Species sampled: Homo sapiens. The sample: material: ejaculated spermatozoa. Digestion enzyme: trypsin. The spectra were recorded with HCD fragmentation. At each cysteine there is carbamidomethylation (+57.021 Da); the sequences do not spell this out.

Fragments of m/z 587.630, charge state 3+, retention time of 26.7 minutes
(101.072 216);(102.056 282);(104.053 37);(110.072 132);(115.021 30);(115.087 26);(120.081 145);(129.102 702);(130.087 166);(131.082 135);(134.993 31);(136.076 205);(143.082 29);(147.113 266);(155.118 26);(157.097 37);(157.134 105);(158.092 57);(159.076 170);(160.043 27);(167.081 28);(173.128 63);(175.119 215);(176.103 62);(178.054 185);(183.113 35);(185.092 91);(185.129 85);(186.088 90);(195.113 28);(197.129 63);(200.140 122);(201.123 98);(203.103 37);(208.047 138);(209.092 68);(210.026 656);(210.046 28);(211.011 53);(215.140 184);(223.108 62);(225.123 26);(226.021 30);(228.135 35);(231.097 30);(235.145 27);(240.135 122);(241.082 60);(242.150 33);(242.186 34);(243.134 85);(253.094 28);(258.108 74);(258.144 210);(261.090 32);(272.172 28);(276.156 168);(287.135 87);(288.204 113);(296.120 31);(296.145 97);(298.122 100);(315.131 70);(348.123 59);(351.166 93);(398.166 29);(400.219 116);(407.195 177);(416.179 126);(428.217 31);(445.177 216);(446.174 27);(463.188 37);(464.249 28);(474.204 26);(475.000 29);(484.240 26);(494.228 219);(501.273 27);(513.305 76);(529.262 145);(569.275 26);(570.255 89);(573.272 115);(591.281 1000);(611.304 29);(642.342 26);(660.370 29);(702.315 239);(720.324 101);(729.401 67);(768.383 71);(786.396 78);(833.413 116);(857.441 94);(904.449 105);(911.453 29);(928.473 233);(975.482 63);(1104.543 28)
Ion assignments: 147.113 [y(1)+ +K] | 276.156 [y(2)+ +E] | 407.195 [y(3)+ +M] | 494.228 [y(4)+ +S] | 591.281 [y(5)+ +P] | 296.145 [y(5)++] | 720.324 [y(6)+ +E] | 833.413 [y(7)+ +L] | 904.449 [y(8)+ +A] | 975.482 [y(9)+ +A] | 159.076 [b(2)+ +TG] | 287.135 [b(3)+ +Q] | 416.179 [b(4)+ +E] | 529.262 [b(5)+ +L] | 786.396 [b(7)+ +KE] | 857.441 [b(8)+ +A] | 928.473 [b(9)+ +A] | 129.102 [y(1)-H2O+] | 130.087 [y(1)-NH3+] | 258.144 [y(2)-H2O+] | 573.272 [y(5)-H2O+] | 702.315 [y(6)-H2O+] | 398.166 [b(4)-H2O+] | 768.383 [b(7)-H2O+] | 911.453 [b(9)-NH3+] | 131.082 [a(2)+] | 315.131 [internal-GQE] | 348.123 [internal-SME] | 400.219 [internal-KEAA] | 428.217 [internal-GQEL] | 445.177 [internal-EPSM] | 101.072 [immonium Q] | 102.056 [immonium E] | 104.053 [immonium M]
Rank 1: TGQELKEAALEPSMEK
Chance of being right: 0.99
Formula: C74H125N19O28S; Calculated monoisotopic mass: 1759.8662 Da; Explained intensity: 55%; Bonds covered: 13 of 15; Source protein: Growth hormone-inducible transmembrane protein (GHITM, Q9H3K2); Position in protein: 58-73; Precursor neutral mass: 1759.868 Da